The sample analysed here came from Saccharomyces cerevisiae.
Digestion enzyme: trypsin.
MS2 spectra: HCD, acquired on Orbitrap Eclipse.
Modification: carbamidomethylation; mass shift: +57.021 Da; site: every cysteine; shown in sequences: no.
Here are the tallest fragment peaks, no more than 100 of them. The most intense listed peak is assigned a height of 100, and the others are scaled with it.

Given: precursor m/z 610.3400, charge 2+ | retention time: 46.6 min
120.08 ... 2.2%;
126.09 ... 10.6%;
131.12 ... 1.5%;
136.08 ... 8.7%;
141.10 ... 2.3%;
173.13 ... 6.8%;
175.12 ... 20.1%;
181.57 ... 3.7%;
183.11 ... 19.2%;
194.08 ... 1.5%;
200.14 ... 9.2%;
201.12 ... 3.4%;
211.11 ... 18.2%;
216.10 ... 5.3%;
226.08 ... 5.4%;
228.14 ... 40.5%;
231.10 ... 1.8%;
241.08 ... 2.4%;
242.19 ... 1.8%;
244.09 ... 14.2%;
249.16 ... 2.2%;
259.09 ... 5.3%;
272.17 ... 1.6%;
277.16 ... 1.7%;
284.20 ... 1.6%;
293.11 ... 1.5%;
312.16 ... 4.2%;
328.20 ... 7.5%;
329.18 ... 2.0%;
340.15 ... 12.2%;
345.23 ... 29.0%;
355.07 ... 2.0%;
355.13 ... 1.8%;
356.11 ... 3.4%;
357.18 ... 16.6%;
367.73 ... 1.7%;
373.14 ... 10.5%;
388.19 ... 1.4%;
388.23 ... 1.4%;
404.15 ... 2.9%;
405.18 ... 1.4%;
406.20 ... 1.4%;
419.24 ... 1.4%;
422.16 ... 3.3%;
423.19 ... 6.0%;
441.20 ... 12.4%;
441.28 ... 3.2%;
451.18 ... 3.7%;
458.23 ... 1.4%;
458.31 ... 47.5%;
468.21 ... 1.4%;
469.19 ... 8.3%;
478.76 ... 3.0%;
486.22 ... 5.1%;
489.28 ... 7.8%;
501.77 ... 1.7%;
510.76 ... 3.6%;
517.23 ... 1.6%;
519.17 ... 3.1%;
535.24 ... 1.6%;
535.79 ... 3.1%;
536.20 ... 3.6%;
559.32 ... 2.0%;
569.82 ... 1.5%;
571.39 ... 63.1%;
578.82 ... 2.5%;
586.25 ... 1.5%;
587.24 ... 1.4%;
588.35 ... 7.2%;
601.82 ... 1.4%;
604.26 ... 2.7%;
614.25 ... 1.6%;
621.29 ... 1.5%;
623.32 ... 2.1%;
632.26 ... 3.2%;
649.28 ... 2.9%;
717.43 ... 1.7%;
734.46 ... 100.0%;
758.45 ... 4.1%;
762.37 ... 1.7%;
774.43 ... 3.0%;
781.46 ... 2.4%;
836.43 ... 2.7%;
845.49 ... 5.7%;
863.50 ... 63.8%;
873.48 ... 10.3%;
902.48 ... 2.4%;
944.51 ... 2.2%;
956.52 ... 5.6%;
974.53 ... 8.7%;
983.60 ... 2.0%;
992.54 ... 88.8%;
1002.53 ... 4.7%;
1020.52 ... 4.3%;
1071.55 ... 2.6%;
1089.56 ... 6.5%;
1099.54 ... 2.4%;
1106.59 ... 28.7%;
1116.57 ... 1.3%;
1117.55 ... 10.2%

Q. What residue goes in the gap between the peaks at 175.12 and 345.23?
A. With a residue mass of 170.11, lysine (K) with acetylation matches the gap of 170.11.

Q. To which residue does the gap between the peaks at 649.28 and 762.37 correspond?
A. Gap of 113.09 observed, consistent with residue mass 113.08 for leucine or isoleucine (L/I).

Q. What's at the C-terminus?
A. Arginine (R)

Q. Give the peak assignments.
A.
  734.46 y5
  992.54 y7
  863.50 y6
  571.39 y4
  458.31 y3
  228.14 b2
  345.23 y2
  1106.59 y8
  175.12 y1
  211.11 b2-NH3
  357.18 b3
  244.09 internal NE
  340.15 b3-NH3
  126.09 immonium K(ac)-NH3
  373.14 internal NEE
  200.14 a2
  136.08 immonium Y
  974.53 y7-H2O
  469.19 b4-NH3
  328.20 y2-NH3
  1089.56 y8-NH3
  845.49 y6-H2O
  226.08 internal NE-H2O
  259.09 internal EE
  216.10 internal NE-CO
  486.22 b4
  536.20 internal NEEY
  422.16 internal EEY
  632.26 b5-NH3
  441.28 y3-NH3
  649.28 b5
  404.15 internal EEY-H2O
  241.08 internal EE-H2O
  249.16 internal YL-CO
  329.18 a3
  231.10 internal EE-CO
  355.13 internal NEE-H2O
  367.73 y5++
  277.16 internal YL
  717.43 y5-NH3
  762.37 b6
  535.24 internal EEYL
  284.20 internal IK(ac)
  293.11 internal EY
  621.29 a5
  601.82 parent-NH3++
  468.21 b4-H2O
  388.19 internal EYL-H2O
  406.20 internal EYL
  458.23 a4

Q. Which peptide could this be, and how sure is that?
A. LNEEYLIK(ac)R (very high)

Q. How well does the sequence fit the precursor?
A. By calculation the m/z is 610.3377, which means an error of +3.8 ppm.

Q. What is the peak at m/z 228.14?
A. m/z 228.14, ion b2, the first 2 residues (LN), charge 1+.

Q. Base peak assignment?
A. You are looking at y5 at m/z 734.46, which corresponds to the last 5 residues (YLIKR), charge 1+.

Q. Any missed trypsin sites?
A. Missed cleavages: none.